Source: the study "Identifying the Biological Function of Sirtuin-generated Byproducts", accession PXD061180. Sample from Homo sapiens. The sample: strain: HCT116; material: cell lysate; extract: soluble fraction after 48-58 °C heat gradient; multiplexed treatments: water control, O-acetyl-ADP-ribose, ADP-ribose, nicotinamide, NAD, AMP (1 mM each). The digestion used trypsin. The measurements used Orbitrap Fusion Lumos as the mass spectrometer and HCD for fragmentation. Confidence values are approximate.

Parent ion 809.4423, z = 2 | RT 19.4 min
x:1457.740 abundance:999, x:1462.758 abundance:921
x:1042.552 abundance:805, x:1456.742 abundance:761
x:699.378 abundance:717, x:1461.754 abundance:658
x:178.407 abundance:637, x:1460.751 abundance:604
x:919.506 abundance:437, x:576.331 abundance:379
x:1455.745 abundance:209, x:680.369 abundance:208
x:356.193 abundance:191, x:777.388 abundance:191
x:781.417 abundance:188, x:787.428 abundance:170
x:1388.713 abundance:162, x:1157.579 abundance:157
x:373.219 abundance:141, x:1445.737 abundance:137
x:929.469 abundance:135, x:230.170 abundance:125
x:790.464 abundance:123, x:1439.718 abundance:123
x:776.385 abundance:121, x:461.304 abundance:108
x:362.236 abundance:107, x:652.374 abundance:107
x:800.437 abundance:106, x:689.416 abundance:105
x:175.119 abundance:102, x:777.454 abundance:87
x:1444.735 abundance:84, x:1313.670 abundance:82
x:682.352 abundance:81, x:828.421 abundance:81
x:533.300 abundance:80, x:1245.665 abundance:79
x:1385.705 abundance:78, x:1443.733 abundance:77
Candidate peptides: {"(tmtpro)-GVDLTEPTQPTR": "near certain"}
Molecular formula: C63[13C]7H117N17[15N]2O24; Calculated mass: 1616.8694 Da; Error: +0.4 ppm; Matched intensity: 36%; Bond coverage: 8 of 11; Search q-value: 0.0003; Protein: Ras-related protein Rab-5A (RAB5A, P20339); Organism: Homo sapiens; Observed mass: 1616.870 Da
Annotation:
175.12 → y_1
356.19 → y_3-NH3
362.24 → b_1
373.22 → y_3
461.30 → b_2
576.33 → b_3
682.35 → y_6-NH3
689.42 → b_4
699.38 → y_6
790.46 → b_5
800.44 → precursor-H2O^2
828.42 → y_7
919.51 → b_6
929.47 → y_8
1042.55 → y_9
1157.58 → y_10
1245.67 → b_9